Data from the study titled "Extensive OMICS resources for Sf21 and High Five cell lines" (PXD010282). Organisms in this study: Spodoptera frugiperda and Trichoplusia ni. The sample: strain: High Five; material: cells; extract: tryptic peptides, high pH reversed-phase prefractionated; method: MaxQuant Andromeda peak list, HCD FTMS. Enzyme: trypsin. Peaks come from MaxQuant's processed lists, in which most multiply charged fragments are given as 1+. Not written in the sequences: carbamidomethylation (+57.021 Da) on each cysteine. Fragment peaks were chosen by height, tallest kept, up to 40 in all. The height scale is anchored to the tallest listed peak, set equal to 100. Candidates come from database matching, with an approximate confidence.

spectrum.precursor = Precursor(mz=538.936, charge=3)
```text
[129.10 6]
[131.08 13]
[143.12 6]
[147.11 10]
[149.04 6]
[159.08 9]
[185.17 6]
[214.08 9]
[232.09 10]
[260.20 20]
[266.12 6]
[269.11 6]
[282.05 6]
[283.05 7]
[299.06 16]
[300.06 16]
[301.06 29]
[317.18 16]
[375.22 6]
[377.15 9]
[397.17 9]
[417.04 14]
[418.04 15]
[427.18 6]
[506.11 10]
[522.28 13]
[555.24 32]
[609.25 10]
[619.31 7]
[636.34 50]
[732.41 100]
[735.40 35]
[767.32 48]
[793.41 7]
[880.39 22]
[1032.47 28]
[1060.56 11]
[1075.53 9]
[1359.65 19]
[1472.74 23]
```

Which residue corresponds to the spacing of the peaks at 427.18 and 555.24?
gap=128.06; residue=glutamine (Q); residue mass=128.06

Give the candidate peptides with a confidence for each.
SAMHQPDIVNFDLK, probability 0.99

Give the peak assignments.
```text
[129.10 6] y1-H2O
[131.08 13] a2
[143.12 6] unknown
[147.11 10] y1
[149.04 6] unknown
[159.08 9] b2
[185.17 6] unknown
[214.08 9] unknown
[232.09 10] unknown
[260.20 20] y2
[266.12 6] int(HQ)
[269.11 6] int(MH)
[282.05 6] unknown
[283.05 7] unknown
[299.06 16] unknown
[300.06 16] unknown
[301.06 29] unknown
[317.18 16] unknown
[375.22 6] y3
[377.15 9] int(NFD)
[397.17 9] int(MHQ)
[417.04 14] unknown
[418.04 15] unknown
[427.18 6] b4
[506.11 10] unknown
[522.28 13] y9-NH3 2+
[555.24 32] b5
[609.25 10] unknown
[619.31 7] y5-NH3
[636.34 50] y5
[732.41 100] unknown
[735.40 35] y6
[767.32 48] b7
[793.41 7] unknown
[880.39 22] b8
[1032.47 28] unknown
[1060.56 11] y9
[1075.53 9] unknown
[1359.65 19] unknown
[1472.74 23] unknown
```

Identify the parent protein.
Uncharacterized protein LOC118276612 (LOC118276612, A0A9R0DFM9, Spodoptera frugiperda), residues 989 to 1002 (not unique: other genes encoding it, 2).